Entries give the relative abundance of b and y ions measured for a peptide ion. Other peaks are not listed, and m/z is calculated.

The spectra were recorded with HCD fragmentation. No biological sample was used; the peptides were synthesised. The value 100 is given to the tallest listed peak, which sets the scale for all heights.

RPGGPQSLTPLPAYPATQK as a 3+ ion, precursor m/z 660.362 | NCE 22
[340.677,4] (b7^2+)
[397.219,16] (b8^2+)
[438.235,76] (y8^2+)
[447.743,100] (b9^2+)
[496.270,29] (b10^2+)
[543.303,35] (y10^2+)
[544.309,23] (y5)
[552.812,59] (b11^2+)
[593.315,5] (b6)
[593.827,10] (y11^2+)
[636.857,6] (b13^2+)
[680.347,8] (b7)
[707.372,6] (y6)
[793.432,27] (b8)
[875.462,88] (y8)
[894.479,66] (b9)
[1085.599,39] (y10)
[1104.616,25] (b11)

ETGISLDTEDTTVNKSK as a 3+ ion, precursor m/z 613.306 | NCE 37
[147.113,84] (y1)
[231.098,47] (b2)
[234.145,72] (y2)
[288.119,28] (b3)
[362.240,38] (y3)
[389.227,18] (y7^2+)
[476.283,99] (y4)
[561.786,46] (y10^2+)
[575.351,43] (y5)
[619.299,60] (y11^2+)
[676.399,45] (y6)
[719.357,51] (y13^2+)
[777.446,79] (y7)
[892.473,100] (y8)
[1021.516,51] (y9)
[1122.564,40] (y10)
[1237.591,59] (y11)

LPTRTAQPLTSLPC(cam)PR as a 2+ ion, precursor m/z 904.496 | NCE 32
[175.119,50] (y1)
[272.172,17] (y2)
[468.293,17] (b4)
[529.255,29] (y4)
[640.378,13] (b6)
[748.904,11] (y13^2+)
[768.436,17] (b7)
[847.954,22] (y15^2+)
[1040.556,100] (y9)
[1166.653,10] (b11)
[1168.614,15] (y10)
[1239.651,20] (y11)
[1279.737,52] (b12)
[1340.699,21] (y12)
[1536.820,11] (b14)

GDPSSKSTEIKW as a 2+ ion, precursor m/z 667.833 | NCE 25
[173.056,1] (b2)
[205.097,4] (y1)
[270.108,1] (b3)
[333.192,11] (y2)
[357.140,1] (b4)
[444.173,1] (b5)
[446.276,6] (y3)
[489.766,1] (y8^2+)
[501.741,1] (b10^2+)
[533.282,1] (y9^2+)
[565.788,5] (b11^2+)
[572.267,1] (b6)
[581.809,100] (y10^2+)
[639.322,1] (y11^2+)
[676.366,1] (y5)
[760.347,1] (b8)
[763.398,3] (y6)
[889.390,9] (b9)
[891.493,1] (y7)
[978.525,2] (y8)
[1002.474,20] (b10)
[1065.557,2] (y9)
[1130.569,4] (b11)
[1162.610,2] (y10)

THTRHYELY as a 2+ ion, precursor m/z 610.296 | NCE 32
[182.081,33] (y1)
[239.114,25] (b2)
[295.165,9] (y2)
[398.696,8] (b6^2+)
[463.217,100] (b7^2+)
[519.759,30] (b8^2+)
[633.322,20] (b5)
[925.427,22] (b7)
[981.479,29] (y7)

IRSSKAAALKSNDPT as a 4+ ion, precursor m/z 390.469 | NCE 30
[120.066,56] (y1)
[217.118,51] (y2)
[270.192,20] (b2)
[286.679,25] (b5^2+)
[322.198,79] (b6^2+)
[357.224,13] (b3)
[357.716,57] (b7^2+)
[393.235,50] (b8^2+)
[409.910,17] (b12^3+)
[444.257,45] (b4)
[448.253,100] (b13^3+)
[513.825,24] (b10^2+)
[557.341,18] (b11^2+)
[572.352,96] (b5)
[614.362,20] (b12^2+)
[643.389,27] (b6)
[671.875,23] (b13^2+)
[714.426,10] (b7)
[785.463,26] (b8)
[898.547,10] (b9)

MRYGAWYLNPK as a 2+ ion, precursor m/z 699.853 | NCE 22
[147.113,10] (y1)
[244.166,100] (y2)
[288.149,9] (b2)
[358.208,17] (y3)
[471.293,7] (y4)
[521.252,6] (b8^2+)
[578.274,7] (b9^2+)
[579.271,3] (b5)
[634.356,4] (y5)
[765.350,8] (b6)
[928.413,17] (b7)
[1041.497,28] (b8)
[1111.557,6] (y9)
[1155.540,90] (b9)

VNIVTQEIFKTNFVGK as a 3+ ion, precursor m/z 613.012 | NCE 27
[147.113,2] (y1)
[204.134,8] (y2)
[214.119,60] (b2)
[303.203,3] (y3)
[327.203,17] (b3)
[397.232,1] (y7^2+)
[426.271,2] (b4)
[450.271,1] (y4)
[470.766,1] (y8^2+)
[527.308,1] (y9^2+)
[527.319,1] (b5)
[564.314,2] (y5)
[591.830,4] (y10^2+)
[655.859,10] (y11^2+)
[665.362,5] (y6)
[694.383,1] (b12^2+)
[706.383,94] (y12^2+)
[755.917,100] (y13^2+)
[767.917,1] (b13^2+)
[784.420,1] (b7)
[793.457,4] (y7)
[812.459,73] (y14^2+)
[817.451,2] (b14^2+)
[845.962,1] (b15^2+)
[869.480,29] (y15^2+)
[940.525,7] (y8)
[1053.609,4] (y9)
[1182.652,3] (y10)
[1310.710,1] (y11)
[1411.758,1] (y12)
[1510.826,1] (y13)
[1534.826,1] (b13)

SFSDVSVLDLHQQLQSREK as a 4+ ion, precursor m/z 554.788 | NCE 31
[147.113,9] (y1)
[235.108,36] (b2)
[322.140,3] (b3)
[385.207,3] (y9^3+)
[422.902,6] (y10^3+)
[432.257,1] (y3)
[437.167,4] (b4)
[444.749,1] (y7^2+)
[461.244,1] (y11^3+)
[498.939,7] (y12^3+)
[508.778,3] (y8^2+)
[519.289,7] (y4)
[531.962,6] (y13^3+)
[560.972,6] (y14^3+)
[577.307,19] (y9^2+)
[593.995,3] (y15^3+)
[623.267,1] (b6)
[633.849,25] (y10^2+)
[647.347,9] (y5)
[661.348,5] (y17^3+)
[691.363,39] (y11^2+)
[747.905,86] (y12^2+)
[760.431,5] (y6)
[797.439,35] (y13^2+)
[840.955,100] (y14^2+)
[888.490,6] (y7)
[890.489,18] (y15^2+)
[948.003,4] (y16^2+)
[1016.548,8] (y8)
[1153.607,3] (y9)